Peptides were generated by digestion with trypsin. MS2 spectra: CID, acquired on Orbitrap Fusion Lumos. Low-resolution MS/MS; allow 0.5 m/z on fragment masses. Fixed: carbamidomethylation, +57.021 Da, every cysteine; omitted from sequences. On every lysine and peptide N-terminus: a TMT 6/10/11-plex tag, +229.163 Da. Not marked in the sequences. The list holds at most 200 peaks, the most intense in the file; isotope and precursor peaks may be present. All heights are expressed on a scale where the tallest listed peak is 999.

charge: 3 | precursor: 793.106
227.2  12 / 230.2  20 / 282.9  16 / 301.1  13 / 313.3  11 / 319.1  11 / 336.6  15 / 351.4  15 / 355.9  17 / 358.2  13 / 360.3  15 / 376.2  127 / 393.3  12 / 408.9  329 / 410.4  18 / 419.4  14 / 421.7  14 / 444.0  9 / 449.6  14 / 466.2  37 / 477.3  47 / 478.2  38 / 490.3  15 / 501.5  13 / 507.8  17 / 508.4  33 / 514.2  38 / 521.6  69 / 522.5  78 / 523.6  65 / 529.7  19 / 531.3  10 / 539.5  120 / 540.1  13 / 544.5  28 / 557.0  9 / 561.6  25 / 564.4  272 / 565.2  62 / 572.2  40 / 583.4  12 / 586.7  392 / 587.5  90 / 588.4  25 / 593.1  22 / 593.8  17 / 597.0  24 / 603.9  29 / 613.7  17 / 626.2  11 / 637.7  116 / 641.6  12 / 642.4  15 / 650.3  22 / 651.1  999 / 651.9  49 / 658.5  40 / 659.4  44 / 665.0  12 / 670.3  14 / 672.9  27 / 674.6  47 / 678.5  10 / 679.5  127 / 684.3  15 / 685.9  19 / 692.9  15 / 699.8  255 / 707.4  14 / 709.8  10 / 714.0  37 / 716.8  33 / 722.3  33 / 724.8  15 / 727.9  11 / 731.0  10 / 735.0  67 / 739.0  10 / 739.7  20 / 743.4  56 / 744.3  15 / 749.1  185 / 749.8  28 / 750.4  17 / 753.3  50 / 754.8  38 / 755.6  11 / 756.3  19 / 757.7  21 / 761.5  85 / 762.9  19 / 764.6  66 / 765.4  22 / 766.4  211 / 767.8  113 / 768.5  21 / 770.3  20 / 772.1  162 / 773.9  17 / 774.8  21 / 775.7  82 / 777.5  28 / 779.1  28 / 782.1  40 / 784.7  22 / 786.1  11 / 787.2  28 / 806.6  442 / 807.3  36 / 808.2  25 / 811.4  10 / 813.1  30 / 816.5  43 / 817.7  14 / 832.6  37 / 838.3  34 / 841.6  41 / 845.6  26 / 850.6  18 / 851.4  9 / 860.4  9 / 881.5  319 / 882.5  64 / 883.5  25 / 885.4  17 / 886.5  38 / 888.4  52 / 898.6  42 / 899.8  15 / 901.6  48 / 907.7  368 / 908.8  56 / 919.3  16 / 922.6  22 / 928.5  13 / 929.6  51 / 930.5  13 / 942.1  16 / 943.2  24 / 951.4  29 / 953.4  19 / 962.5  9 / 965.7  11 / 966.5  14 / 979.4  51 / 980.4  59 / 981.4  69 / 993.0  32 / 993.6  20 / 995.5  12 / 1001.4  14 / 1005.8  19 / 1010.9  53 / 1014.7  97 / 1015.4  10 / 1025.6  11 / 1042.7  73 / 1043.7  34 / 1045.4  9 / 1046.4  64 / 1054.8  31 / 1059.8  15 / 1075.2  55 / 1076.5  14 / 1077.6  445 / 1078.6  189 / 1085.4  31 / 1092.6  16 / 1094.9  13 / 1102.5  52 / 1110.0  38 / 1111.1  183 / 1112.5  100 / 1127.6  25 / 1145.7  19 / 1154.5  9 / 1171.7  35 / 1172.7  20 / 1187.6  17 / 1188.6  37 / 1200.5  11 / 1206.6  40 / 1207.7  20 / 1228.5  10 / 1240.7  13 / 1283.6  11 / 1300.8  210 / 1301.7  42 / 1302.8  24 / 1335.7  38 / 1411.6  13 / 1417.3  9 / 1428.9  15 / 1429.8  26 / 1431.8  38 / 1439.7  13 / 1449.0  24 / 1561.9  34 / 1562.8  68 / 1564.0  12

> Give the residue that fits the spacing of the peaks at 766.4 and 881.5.
The interval measures 115.1 and matches aspartate (D), residue mass 115.0.

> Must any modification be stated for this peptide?
No, nothing to report.

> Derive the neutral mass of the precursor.
Neutral mass: 2376.296 Da; formula: (m/z − 1.00728) × 3.

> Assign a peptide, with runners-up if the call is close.
KNDILEEPVDSDSTK [secure]

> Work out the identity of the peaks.
376.2 [y1] | 408.9 [b3^2] | 477.3 [y2] | 539.5 [y8^2] | 564.4 [y3] | 565.2 [y3 isotope] | 586.7 [b6^2] | 603.9 [y9^2] | 651.1 [b7^2] | 679.5 [y4] | 699.8 [b8^2] | 749.1 [b9^2] | 766.4 [y5] | 806.6 [b10^2] | 816.5 [b3] | 881.5 [y6] | 882.5 [y6 isotope] | 907.7 [b12^2] | 929.6 [b4] | 930.5 [b4 isotope] | 1014.7 [a5] | 1042.7 [b5] | 1043.7 [b5 isotope] | 1077.6 [y8] | 1078.6 [y8 isotope] | 1171.7 [b6] | 1172.7 [b6 isotope] | 1206.6 [y9] | 1207.7 [y9 isotope] | 1300.8 [b7] | 1301.7 [b7 isotope] | 1335.7 [y10] | 1561.9 [y12]

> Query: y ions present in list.
y1, y2, y3, y4, y5, y6, y8, y9, y10 and y12.

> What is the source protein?
Zinc finger protein 644 (ZNF644, Q9H582), residues 627 to 641.

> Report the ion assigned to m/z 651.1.
That peak, m/z 651.1, is b7^2: the first 7 residues (KNDILEE), charge 2+.